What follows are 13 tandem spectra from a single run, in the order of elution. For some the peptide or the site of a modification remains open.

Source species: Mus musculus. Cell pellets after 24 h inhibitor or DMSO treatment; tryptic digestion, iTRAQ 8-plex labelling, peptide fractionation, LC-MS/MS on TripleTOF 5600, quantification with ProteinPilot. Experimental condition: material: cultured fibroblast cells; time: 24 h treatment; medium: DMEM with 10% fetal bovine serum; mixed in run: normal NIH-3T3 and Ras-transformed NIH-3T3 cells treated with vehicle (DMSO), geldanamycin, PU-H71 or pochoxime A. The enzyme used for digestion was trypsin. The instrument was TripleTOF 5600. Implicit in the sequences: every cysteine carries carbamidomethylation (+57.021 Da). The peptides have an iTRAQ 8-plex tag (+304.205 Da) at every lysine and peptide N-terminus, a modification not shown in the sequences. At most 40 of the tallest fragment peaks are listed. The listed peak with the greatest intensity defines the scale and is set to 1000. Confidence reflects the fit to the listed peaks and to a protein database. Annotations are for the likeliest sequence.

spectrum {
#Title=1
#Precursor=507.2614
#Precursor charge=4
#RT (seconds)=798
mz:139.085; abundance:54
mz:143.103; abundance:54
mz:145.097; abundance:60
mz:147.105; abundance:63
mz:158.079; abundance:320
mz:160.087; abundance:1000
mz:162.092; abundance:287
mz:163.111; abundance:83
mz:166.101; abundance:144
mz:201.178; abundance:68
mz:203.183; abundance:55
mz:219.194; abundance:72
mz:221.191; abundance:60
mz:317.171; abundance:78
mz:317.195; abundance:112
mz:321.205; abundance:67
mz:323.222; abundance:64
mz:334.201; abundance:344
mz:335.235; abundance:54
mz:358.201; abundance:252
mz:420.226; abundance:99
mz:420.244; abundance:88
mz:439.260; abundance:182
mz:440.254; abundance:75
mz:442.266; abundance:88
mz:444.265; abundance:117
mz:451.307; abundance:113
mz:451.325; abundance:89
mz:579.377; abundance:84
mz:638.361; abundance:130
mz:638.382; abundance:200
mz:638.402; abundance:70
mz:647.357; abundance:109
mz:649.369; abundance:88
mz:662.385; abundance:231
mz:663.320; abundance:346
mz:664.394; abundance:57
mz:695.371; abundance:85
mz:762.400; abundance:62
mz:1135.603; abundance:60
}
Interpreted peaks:
y1 +K	451.33
y3 +GA	579.38
y9	1135.60
b1 +D	420.24
b3 +QD	663.32
b4 +V	762.40
Potential peptides:
1. DQDVEPGAPSM(+15.99)GAK [strong]
Modified residues: oxidation on M11
Precursor mass error: -6.6 ppm
Protein's organism: Mus musculus

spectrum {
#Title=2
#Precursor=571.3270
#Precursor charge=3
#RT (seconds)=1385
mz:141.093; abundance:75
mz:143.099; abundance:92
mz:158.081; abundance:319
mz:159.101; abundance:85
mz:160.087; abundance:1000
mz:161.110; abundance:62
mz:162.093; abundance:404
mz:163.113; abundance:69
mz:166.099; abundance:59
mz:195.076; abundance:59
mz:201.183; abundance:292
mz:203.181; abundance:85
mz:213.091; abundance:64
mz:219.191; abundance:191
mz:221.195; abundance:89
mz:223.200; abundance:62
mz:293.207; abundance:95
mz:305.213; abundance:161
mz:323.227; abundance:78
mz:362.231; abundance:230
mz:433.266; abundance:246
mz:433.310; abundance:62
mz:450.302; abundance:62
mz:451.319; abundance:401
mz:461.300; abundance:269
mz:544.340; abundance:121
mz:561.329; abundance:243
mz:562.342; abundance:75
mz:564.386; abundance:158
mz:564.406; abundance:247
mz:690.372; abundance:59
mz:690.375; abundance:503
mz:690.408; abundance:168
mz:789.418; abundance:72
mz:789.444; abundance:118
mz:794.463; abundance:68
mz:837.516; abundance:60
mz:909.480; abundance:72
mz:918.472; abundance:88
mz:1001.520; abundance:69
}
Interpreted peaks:
y1 +K	451.32
y2 +L	564.41
b1 +Q	433.27
b2 +Q	561.33
b3 +E	690.37
b4 +V	789.44
b5 +E	918.47
y1-H2O	433.31
b6-H2O	1001.52
tag ion	305.21
Potential peptides:
1. QQEVETELK [very strong]
Modified residues: only the fixed ones
Precursor mass error: -1.3 ppm
Protein's organism: Mus musculus

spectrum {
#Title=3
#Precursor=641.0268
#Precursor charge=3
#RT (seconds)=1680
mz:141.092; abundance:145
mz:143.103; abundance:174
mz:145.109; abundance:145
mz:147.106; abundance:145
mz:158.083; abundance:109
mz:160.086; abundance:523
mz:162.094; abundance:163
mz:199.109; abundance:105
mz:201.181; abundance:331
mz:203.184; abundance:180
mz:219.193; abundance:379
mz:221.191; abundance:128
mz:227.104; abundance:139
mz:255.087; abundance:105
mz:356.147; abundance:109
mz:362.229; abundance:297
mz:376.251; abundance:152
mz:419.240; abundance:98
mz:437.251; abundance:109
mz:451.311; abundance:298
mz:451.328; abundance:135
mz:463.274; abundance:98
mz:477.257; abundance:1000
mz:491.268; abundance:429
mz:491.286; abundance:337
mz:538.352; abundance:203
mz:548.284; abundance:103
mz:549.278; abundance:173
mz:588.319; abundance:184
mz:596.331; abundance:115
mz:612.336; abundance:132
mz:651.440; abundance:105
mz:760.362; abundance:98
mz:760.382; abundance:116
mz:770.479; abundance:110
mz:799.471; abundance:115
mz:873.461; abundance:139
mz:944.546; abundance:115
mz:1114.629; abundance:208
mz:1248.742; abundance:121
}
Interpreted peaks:
y1 +K	451.31
b2 +ED	549.28
b4 +PN	760.38
b5 +L	873.46
Potential peptides:
1. EDPNLVPSISNK [strong]
Modified residues: only the fixed ones
Precursor mass error: -10.0 ppm

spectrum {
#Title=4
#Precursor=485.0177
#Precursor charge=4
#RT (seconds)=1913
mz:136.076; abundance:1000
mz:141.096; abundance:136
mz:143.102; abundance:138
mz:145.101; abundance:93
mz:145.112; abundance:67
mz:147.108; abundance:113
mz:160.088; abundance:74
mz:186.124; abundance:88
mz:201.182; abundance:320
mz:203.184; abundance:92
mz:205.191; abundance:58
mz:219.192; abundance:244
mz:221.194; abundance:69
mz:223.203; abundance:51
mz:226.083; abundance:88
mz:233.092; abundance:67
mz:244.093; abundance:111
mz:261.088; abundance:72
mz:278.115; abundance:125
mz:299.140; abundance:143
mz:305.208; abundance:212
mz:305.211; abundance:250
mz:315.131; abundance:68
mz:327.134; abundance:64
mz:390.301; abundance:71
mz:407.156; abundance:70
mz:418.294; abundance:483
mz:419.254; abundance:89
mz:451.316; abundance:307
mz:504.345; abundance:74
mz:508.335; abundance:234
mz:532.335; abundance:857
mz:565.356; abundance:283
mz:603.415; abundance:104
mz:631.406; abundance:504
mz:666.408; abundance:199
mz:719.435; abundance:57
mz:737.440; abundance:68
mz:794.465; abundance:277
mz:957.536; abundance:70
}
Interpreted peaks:
y1 +K	451.32
y2 +G	508.34
y3 +G	565.36
y4 +T	666.41
y5 +A	737.44
b1 +I	418.29
b2 +N	532.34
b3 +V	631.41
b4 +Y	794.47
b5 +Y	957.54
y5-H2O	719.44
a1	390.30
a2	504.35
a3	603.42
int. NE	244.09
int. YY	327.13
int. YNE	407.16
imm. Y	136.08
tag ion	305.21
Potential peptides:
1. INVYYNEATGGK [very strong]
Modified residues: only the fixed ones
Precursor mass error: -5.1 ppm
Protein's organism: Mus musculus

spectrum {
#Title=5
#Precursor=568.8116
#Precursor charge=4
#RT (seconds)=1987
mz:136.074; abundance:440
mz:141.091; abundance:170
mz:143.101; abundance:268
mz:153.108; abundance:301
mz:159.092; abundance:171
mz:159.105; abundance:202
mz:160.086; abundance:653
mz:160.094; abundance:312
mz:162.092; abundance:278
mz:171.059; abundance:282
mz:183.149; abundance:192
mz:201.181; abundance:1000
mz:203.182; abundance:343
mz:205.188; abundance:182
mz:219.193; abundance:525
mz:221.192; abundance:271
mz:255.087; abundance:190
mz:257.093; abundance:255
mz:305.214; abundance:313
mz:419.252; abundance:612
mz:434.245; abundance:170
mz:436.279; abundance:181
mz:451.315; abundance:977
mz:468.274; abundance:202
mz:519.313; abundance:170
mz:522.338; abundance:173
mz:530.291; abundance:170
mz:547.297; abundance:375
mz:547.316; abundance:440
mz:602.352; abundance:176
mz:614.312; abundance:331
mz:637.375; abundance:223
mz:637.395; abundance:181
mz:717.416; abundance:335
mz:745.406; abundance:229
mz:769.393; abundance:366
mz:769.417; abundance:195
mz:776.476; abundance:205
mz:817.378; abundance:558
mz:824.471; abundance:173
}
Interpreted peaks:
y1 +K	451.32
y3 +DA	637.38
b1 +N	419.25
b2 +Q	547.32
b4 +VA	717.42
y11-H2O(2+)	769.39
b2-NH3	530.29
a2	519.31
Potential peptides:
1. NQVAMNPTNTIFDAK [strong]
Modified residues: only the fixed ones
Precursor mass error: +1.3 ppm

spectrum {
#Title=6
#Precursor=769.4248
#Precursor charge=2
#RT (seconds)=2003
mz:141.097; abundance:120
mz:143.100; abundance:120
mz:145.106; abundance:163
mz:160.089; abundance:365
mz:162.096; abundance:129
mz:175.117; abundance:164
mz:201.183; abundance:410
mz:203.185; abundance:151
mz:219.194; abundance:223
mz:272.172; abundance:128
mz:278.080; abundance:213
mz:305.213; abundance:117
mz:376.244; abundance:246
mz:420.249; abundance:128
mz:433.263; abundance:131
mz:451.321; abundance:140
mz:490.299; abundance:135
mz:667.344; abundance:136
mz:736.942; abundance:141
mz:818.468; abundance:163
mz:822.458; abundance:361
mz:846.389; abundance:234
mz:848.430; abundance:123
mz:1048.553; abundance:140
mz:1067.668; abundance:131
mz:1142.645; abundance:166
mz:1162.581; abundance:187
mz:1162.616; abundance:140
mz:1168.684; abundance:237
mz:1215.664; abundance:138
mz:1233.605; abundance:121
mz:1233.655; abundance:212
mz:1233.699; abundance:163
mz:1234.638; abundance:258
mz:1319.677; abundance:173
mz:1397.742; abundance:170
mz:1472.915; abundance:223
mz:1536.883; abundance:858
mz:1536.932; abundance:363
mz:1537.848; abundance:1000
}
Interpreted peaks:
y1 +R	175.12
y2 +P	272.17
y7	822.46
y9 +PE	1048.55
y11 +GG	1162.62
b1 +A	376.24
b2 +G	433.26
b3 +G	490.30
tag ion	305.21
Potential peptides:
1. AGGPEGPPWLPR [very strong]
Modified residues: only the fixed ones
Precursor mass error: -0.3 ppm
Protein's organism: Mus musculus

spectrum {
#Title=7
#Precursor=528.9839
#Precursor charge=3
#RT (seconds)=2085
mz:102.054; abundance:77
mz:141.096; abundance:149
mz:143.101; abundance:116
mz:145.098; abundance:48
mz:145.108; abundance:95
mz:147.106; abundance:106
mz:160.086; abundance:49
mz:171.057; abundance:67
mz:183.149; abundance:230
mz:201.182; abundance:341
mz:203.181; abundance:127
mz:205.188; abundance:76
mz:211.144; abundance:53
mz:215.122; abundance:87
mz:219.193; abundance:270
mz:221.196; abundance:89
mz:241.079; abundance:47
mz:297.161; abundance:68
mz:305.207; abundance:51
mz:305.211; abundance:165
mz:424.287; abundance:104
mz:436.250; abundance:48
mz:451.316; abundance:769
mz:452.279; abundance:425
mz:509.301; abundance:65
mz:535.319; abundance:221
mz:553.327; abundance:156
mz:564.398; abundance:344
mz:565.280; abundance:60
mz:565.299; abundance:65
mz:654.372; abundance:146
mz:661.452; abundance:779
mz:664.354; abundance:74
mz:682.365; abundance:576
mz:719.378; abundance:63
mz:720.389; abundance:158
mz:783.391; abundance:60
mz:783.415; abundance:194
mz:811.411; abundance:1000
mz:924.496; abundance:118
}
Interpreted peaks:
y1 +K	451.32
y2 +L	564.40
y3 +P	661.45
b1 +F	452.28
b2 +T	553.33
b3 +E	682.37
b4 +E	811.41
b5 +I	924.50
b2-H2O	535.32
b3-H2O	664.35
a1	424.29
a3	654.37
a4	783.42
int. IP-CO	183.15
int. IP	211.14
imm. E	102.05
tag ion	305.21
Potential peptides:
1. FTEEIPLK [very strong]
Modified residues: only the fixed ones
Precursor mass error: -5.4 ppm
Protein's organism: Mus musculus

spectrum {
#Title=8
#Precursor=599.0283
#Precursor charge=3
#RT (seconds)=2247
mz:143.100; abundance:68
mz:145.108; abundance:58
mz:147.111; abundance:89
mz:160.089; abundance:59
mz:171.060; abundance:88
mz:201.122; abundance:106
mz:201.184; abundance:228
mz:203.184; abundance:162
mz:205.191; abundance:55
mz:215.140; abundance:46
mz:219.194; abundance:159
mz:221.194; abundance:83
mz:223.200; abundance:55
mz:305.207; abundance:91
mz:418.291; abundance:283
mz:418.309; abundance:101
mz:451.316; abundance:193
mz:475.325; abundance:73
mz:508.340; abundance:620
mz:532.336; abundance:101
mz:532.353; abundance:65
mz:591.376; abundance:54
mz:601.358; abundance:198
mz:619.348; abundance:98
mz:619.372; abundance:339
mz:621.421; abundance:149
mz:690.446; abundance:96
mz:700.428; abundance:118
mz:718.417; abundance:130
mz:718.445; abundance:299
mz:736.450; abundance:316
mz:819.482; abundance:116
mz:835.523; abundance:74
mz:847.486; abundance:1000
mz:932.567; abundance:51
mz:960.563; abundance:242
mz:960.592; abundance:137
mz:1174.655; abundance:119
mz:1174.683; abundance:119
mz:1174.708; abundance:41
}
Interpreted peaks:
y1 +K	451.32
y2 +G	508.34
y3 +I	621.42
y4 +D	736.45
y5 +V	835.52
b1 +L	418.29
b2 +G	475.33
b3 +G	532.34
b4 +S	619.37
b5 +V	718.45
b6 +E	847.49
b7 +L	960.56
b9 +VD	1174.66
b4-H2O	601.36
b5-H2O	700.43
a4	591.38
a5	690.45
a6	819.48
a7	932.57
Potential peptides:
1. LGGSVELVDIGK [very strong]
Modified residues: only the fixed ones
Precursor mass error: -4.5 ppm
Protein's organism: Mus musculus

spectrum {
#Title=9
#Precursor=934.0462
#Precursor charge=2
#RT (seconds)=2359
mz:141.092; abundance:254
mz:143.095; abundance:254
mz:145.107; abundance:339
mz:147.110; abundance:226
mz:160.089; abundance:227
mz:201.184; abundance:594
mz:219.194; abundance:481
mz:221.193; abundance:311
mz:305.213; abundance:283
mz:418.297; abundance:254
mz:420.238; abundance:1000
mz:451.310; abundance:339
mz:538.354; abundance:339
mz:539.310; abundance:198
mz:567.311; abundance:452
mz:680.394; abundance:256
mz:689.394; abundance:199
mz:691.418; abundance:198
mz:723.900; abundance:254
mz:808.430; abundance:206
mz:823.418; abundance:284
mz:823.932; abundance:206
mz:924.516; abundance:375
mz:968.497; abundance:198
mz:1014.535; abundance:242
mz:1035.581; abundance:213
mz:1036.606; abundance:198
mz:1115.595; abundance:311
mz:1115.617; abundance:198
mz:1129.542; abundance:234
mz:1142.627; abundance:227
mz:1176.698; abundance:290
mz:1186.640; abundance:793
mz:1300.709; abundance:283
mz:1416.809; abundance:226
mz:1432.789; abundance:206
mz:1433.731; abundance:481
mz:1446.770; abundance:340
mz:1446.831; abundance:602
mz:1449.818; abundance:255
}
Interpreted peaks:
y1 +K	451.31
y8	1176.70
y10 +WS	1449.82
b1 +I	418.30
b3 +WS	691.42
b10	1416.81
y10-NH3	1432.79
Potential peptides:
1. IWSPLVTEEGK [weak]

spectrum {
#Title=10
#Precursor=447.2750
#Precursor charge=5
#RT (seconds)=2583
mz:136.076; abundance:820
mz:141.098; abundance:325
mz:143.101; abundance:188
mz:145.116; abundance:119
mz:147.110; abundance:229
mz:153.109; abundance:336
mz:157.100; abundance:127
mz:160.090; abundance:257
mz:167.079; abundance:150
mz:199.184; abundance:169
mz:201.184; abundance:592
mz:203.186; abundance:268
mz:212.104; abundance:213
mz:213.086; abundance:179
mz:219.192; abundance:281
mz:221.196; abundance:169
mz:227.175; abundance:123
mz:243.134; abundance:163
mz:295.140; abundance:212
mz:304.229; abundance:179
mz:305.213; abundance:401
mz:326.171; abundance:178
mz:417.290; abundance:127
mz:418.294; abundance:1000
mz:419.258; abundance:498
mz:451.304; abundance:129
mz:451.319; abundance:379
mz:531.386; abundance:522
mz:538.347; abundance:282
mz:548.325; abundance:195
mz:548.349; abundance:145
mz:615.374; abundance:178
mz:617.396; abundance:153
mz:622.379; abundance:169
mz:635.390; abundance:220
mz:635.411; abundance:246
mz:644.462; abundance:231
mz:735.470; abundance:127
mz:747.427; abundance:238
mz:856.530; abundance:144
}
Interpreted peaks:
y1 +K	451.32
y3 +GN	622.38
y4 +I	735.47
b1 +N	419.26
b4 +LTN	747.43
y2-NH3	548.33
b3-H2O	615.37
tag ion	305.21
Potential peptides:
1. NLTNPNTVIILIGNK [strong]
Modified residues: only the fixed ones
Precursor mass error: -3.4 ppm
Protein's organism: Mus musculus

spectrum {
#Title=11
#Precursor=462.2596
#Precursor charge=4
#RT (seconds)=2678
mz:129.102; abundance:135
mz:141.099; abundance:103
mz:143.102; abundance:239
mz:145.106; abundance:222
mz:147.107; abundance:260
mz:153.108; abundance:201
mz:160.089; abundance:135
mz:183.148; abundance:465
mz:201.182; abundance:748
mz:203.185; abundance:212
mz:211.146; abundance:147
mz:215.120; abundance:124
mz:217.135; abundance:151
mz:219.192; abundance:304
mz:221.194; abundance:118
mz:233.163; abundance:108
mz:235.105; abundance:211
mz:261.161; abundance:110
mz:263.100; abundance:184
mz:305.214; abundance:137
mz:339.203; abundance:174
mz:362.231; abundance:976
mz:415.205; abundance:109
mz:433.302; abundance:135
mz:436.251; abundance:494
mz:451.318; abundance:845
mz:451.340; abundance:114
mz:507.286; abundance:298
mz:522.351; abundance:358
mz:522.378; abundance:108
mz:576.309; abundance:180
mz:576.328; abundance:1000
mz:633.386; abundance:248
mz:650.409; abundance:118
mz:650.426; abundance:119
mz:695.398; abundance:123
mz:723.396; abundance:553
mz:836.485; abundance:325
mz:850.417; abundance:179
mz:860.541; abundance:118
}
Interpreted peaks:
y1 +K	451.32
b1 +M	436.25
b2 +A	507.29
b5 +LDD	850.42
tag ion	305.21
Potential peptides:
1. MALDDMISTLK [strong]
Modified residues: only the fixed ones
Precursor mass error: -5.9 ppm
Protein's organism: Mus musculus

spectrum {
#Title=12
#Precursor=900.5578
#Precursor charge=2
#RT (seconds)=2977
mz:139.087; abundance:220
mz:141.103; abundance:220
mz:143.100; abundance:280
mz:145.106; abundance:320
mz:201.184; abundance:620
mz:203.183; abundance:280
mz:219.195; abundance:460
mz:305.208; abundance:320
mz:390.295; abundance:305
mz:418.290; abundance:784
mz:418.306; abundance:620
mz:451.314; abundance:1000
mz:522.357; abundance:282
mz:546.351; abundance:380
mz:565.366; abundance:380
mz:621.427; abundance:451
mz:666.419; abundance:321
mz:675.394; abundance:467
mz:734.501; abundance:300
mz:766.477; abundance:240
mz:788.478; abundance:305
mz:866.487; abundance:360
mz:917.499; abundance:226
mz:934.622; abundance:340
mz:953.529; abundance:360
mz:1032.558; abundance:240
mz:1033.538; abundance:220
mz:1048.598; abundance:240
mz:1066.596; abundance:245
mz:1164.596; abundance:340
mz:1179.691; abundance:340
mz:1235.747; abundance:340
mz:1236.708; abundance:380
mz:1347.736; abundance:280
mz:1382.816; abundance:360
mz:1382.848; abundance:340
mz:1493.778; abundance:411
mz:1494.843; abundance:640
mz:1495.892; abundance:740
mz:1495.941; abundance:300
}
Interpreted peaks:
y1 +K	451.31
y3 +GL	621.43
y4 +I	734.50
y6 +SL	934.62
y9 +TAE	1235.75
y10 +F	1382.82
b1 +L	418.29
b2 +F	565.37
b3 +T	666.42
b5 +AE	866.49
b6 +S	953.53
b7 +L	1066.60
b8 +I	1179.69
b9 +G	1236.71
b7-H2O	1048.60
a1	390.30
Potential peptides:
1. LFTAESLIGLK [very strong]
Modified residues: only the fixed ones
Precursor mass error: -0.4 ppm
Protein's organism: Mus musculus

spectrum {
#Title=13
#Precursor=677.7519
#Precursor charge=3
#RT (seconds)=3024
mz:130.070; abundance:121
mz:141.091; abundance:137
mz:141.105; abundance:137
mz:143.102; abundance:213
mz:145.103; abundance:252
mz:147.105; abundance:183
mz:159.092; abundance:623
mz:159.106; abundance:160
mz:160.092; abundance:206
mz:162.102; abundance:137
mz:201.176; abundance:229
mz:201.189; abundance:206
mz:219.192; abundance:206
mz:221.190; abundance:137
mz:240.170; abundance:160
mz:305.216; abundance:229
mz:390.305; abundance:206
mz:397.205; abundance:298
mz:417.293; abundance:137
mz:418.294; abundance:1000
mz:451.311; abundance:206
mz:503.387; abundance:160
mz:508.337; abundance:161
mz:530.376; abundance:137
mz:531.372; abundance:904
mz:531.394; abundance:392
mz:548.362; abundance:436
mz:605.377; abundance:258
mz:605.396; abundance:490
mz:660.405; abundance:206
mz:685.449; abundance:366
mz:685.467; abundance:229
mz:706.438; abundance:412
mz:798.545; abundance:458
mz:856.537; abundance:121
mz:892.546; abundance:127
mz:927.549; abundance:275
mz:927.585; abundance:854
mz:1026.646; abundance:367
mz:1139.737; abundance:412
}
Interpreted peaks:
y1 +K	451.31
y2 +P	548.36
y3 +G	605.40
y4 +T	706.44
b1 +L	418.29
b2 +L	531.37
b4 +PG	685.45
b5 +I	798.55
b6 +E	927.59
b7 +V	1026.65
b8 +L	1139.74
a1	390.31
a2	503.39
int. PGIE	397.21
imm. W	159.09
Potential peptides:
1. LLPGIEVLWTGPK [very strong]
Modified residues: only the fixed ones
Precursor mass error: -2.5 ppm
Protein's organism: Mus musculus